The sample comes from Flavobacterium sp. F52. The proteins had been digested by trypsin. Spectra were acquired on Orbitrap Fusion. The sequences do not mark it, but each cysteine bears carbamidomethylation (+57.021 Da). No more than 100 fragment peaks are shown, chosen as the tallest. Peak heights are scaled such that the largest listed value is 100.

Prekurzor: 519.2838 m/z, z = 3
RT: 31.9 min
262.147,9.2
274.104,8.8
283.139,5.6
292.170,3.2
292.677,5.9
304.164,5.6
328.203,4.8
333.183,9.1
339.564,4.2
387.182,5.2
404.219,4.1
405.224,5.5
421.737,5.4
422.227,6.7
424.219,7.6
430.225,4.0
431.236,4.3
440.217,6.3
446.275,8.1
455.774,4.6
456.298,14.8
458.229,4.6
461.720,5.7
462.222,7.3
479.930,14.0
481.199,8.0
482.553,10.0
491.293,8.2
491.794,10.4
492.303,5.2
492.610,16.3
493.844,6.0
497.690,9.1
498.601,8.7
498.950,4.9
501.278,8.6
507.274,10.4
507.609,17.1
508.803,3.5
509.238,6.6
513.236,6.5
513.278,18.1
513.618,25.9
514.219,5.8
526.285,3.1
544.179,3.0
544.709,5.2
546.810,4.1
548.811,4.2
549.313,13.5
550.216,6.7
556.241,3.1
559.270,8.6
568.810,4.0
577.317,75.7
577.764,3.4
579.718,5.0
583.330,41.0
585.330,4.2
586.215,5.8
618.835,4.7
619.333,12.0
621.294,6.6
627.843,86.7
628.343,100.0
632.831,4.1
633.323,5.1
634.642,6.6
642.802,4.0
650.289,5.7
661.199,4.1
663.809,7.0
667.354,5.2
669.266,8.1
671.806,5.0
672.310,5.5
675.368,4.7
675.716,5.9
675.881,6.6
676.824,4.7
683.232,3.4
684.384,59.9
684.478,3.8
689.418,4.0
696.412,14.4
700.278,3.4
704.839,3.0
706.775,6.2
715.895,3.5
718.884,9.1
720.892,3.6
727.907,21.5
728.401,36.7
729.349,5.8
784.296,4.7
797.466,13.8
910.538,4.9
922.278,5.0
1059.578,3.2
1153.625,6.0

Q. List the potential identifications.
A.
1. TSLTGDALTLHLASR (confident)

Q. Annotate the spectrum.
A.
262.147	y2
333.183	y3
446.275	y4
583.330	y5
292.170	y5 2+
696.412	y6
797.466	y7
910.538	y8
455.774	y8 2+
491.293	y9 2+
548.811	y10 2+
1153.625	y11
577.317	y11 2+
627.843	y12 2+
684.384	y13 2+
727.907	y14 2+
568.810	y11-NH3 2+
618.835	y12-H2O 2+
619.333	y12-NH3 2+
675.368	y13-H2O 2+
675.881	y13-NH3 2+
718.884	y14-H2O 2+
513.278	p-H2O 3+
513.618	p-NH3 3+
274.104	int TGD
628.343	y12 2+ iso1

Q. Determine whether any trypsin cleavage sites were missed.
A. There are none.

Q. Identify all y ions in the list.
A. y2, y3, y4, y5, y6, y7, y8, y9, y10, y11, y12, y13 and y14.

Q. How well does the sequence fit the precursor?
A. The calculated m/z is 519.2861, so the error is -4.5 ppm.

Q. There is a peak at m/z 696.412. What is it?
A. mz=696.412; ion=y6; description=the last 6 residues (LHLASR), charge 1+